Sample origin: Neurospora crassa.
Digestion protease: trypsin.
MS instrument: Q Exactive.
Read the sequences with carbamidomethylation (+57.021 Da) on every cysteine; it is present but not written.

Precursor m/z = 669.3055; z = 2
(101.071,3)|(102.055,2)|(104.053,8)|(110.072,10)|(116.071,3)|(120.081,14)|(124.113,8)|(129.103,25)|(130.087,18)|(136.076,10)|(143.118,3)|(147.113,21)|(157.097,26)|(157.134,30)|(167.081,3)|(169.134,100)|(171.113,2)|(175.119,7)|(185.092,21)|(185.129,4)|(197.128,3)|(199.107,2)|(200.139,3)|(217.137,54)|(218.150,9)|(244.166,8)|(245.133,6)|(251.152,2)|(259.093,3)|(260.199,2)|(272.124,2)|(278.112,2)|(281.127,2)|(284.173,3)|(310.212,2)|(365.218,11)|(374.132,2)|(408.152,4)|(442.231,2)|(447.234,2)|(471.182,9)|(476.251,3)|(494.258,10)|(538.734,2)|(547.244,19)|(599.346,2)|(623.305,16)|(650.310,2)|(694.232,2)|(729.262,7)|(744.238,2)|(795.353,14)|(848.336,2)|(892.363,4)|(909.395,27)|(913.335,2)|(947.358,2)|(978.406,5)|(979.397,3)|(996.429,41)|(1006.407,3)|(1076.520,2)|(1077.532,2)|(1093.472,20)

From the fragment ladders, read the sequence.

Precursor record: m/z 669.3055 | charge 2+ | neutral mass 1336.596 Da.

y fragments, read from the C-terminus, starting with one water and one proton (19.018):
y1 147.113: +128.095 = K
y2 218.150: +71.037 = A
y3 365.218: +147.068 = F
y4 494.258: +129.040 = E
y5 623.305: +129.047 = E
y7 795.353: +172.048 = a gap, perhaps D + G
y8 909.395: +114.042 = N
y9 996.429: +87.034 = S
y10 1093.472: +97.043 = P
Step from the last y ion to MH+: 244.13 = a gap, perhaps F + P, or L/I + M

These singly charged ions give only part of the sequence: [244.13]PSN[172.048]EEFAK.

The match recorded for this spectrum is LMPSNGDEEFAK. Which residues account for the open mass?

244.13: LM, 244.125 by calculation
172.048: GD, 172.048 by calculation
Calculated mass 1336.597 Da; observed 1336.596 Da.

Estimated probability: 0.99
Peaks accounted for: 102.055 Imm-E, 104.053 Imm-M, 120.081 Imm-F, 129.103 y1-18, 130.087 y1-17, 147.113 y1, 157.097 int PS-28, 167.081 int PS-18, 185.092 int PS, 200.139 y2-18, 217.137 a2, 218.150 y2, 245.133 b2, 259.093 int EE, 365.218 y3, 374.132 int SNGD, 471.182 int PSNGD, 476.251 y4-18, 494.258 y4, 538.734 y10-17^2, 547.244 y10^2, 623.305 y5, 795.353 y7, 892.363 y8-17, 909.395 y8, 979.397 y9-17, 996.429 y9, 1093.472 y10